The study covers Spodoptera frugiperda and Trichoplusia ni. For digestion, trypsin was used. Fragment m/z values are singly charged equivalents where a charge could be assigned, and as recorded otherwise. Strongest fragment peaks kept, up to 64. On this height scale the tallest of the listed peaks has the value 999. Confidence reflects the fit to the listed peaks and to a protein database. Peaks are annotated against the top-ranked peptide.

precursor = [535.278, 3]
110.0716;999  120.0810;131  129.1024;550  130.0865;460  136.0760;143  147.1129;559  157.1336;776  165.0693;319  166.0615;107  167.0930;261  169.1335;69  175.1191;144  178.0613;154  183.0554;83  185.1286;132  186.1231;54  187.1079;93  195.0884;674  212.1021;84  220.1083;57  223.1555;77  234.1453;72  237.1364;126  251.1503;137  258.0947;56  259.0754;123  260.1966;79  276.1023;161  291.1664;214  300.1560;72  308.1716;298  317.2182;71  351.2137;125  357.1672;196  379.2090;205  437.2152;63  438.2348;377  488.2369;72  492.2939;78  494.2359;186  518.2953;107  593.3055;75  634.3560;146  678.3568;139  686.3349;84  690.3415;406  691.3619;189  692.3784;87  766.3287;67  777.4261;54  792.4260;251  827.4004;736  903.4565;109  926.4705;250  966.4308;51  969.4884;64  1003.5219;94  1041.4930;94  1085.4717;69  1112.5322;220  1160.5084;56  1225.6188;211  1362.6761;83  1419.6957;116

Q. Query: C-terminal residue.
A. Lysine (K).

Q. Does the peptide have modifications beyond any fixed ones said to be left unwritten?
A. No, nothing to report.

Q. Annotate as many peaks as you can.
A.
| m/z | ion |
|---|---|
| 147.1129 | y1 +K |
| 260.1966 | y2 +L |
| 317.2182 | y3 +G |
| 518.2953 | y5 +NS |
| 690.3415 | y7 +GD |
| 827.4004 | y8 +H |
| 926.4705 | y9 +V |
| 1041.4930 | y10 +D |
| 1112.5322 | y11 +A |
| 1225.6188 | y12 +L |
| 1362.6761 | y13 +H |
| 1419.6957 | y14 +G |
| 185.1286 | b2 +AI |
| 379.2090 | b4 +GH |
| 492.2939 | b5 +L |
| 678.3568 | b7 +AD |
| 777.4261 | b8 +V |
| 129.1024 | y1-H2O |
| 130.0865 | y1-NH3 |
| 157.1336 | a2 |
| 351.2137 | a4 |
| 167.0930 | internal-GH-CO |
| 195.0884 | internal-GH |
| 223.1555 | internal-HL-CO |
| 237.1364 | internal-VH |
| 251.1503 | internal-HL |
| 300.1560 | internal-LAD |
| 308.1716 | internal-IGH |
| 437.2152 | internal-HLAD |
| 110.0716 | H immonium |

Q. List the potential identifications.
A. AIGHLADVHGDNSGLK
Probability correct: 0.99
Lower-ranked matches: none

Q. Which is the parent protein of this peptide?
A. Serine/threonine-protein kinase TOR (SFRICE_000979, A0A2H1WT31, Spodoptera frugiperda), residues 757 to 772 (not unique: other genes encoding it, 1).

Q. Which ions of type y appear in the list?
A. y1, y2, y3, y5, y7, y8, y9, y10, y11, y12, y13 and y14.